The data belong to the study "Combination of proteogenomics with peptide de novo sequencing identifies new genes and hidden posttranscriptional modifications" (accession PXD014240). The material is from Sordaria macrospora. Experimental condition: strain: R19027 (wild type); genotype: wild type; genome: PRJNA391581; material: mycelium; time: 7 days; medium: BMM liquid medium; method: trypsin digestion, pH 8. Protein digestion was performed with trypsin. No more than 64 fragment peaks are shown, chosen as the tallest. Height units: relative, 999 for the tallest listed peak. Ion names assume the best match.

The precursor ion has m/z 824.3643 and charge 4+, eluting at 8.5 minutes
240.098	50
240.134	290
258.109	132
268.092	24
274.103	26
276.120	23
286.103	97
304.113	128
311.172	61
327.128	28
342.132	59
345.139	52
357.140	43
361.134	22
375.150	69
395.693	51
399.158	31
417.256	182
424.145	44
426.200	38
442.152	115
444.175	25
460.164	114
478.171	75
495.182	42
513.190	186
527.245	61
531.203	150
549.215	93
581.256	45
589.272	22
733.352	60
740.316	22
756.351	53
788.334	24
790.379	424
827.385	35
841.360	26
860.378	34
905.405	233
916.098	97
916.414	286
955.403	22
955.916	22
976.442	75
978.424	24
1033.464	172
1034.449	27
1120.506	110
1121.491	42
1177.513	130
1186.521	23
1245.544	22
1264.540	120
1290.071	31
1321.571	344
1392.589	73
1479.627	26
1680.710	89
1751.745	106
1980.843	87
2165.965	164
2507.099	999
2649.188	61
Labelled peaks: 417.256 (y4), 733.352 (y8), 790.379 (y9 +G), 395.693 (y9(2+)), 905.405 (y10 +D), 976.442 (y11 +A), 1033.464 (y12 +G), 1120.506 (y13 +S), 1177.513 (y14 +G), 589.272 (y14(2+)), 1264.540 (y15 +S), 1321.571 (y16 +G), 1392.589 (y17 +A), 1479.627 (y18 +S), 740.316 (y18(2+)), 1680.710 (y21 +GGS), 1751.745 (y22 +A), 955.403 (y24(2+) +SA), 1980.843 (y25 +A), 2165.965 (y27 +GK), 2507.099 (y30 +PED), 2649.188 (y32 +AA), 916.098 (y33(3+) +P), 276.120 (b3 +SST), 478.171 (b5 +SD), 549.215 (b6 +A), 788.334 (b9 +PAA), 1245.544 (y30-17(2+)), 258.109 (b3-18), 345.139 (b4-18), 460.164 (b5-18), 531.203 (b6-18), 827.385 (b19-18(2+)), 978.424 (b23-18(2+)), 1186.521 (b29-18(2+)), 240.134 (APA internal), 274.103 (SDA internal), 286.103 (TSD-18 internal), 304.113 (TSD internal), 311.172 (APAA internal), 375.150 (TSDA internal), 527.245 (PEDGK internal), 581.256 (PAAPED internal)
Best match: SSTSDAPAAPEDGKASAAGGSSAGSGSGADGGSGDGGKR
Est. probability: 99%
Mods: none | Cleavages seen: 22 of 38 | Species: Sordaria macrospora | Measured neutral mass: 3293.428 Da | Residues the ladder does not order: S1-T3, S4-D5, P10-D12, G13-K14, S16-A17, G19-S21, G32-D35, G36-R39